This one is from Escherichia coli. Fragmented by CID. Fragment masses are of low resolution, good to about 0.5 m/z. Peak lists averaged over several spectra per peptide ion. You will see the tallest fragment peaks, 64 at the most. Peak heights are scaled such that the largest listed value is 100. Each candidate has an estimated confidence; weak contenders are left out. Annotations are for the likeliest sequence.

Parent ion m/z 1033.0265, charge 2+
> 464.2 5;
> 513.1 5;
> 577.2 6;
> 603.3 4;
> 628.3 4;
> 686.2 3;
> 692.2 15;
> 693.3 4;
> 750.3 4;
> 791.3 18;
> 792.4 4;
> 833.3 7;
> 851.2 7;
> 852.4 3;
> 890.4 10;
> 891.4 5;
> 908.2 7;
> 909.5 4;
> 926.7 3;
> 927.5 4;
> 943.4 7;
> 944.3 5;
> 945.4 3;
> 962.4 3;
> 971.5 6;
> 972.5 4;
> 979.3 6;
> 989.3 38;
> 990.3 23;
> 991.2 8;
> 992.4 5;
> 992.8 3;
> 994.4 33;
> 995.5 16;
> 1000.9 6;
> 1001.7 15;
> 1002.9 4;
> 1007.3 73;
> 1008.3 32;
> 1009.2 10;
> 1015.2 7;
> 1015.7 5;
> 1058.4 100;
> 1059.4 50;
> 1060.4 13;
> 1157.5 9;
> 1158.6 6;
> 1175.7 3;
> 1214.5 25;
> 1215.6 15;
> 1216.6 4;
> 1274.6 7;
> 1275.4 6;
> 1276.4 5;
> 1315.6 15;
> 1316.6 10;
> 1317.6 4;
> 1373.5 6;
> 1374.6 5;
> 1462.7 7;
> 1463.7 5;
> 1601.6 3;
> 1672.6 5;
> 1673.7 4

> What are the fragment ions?
464.2 [y4] | 577.2 [y5 +L] | 692.2 [y6 +D] | 791.3 [y7 +V] | 890.4 [y8 +V] | 1058.4 [y10 +PA] | 1157.5 [y11 +V] | 1214.5 [y12 +G] | 1315.6 [y13 +T] | 1462.7 [y14 +F] | 603.3 [b5] | 750.3 [b6 +F] | 851.2 [b7 +T] | 908.2 [b8 +G] | 1007.3 [b9 +V] | 1274.6 [b12 +PAV] | 1373.5 [b13 +V] | 1601.6 [b15 +DL] | 1672.6 [b16 +A] | 943.4 [y9-18] | 833.3 [b7-18] | 989.3 [b9-18] | 693.3 [y6 13C] | 792.4 [y7 13C] | 1008.3 [b9 13C] | 1059.4 [y10 13C] | 1158.6 [y11 13C] | 1215.6 [y12 13C] | 1275.4 [b12 13C] | 1316.6 [y13 13C] | 1374.6 [b13 13C] | 1463.7 [y14 13C] | 1673.7 [b16 13C]

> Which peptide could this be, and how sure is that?
VLM[Oxidation]QDFTGVPAVVDLAAM[Oxidation]R
Confidence in the match: 99%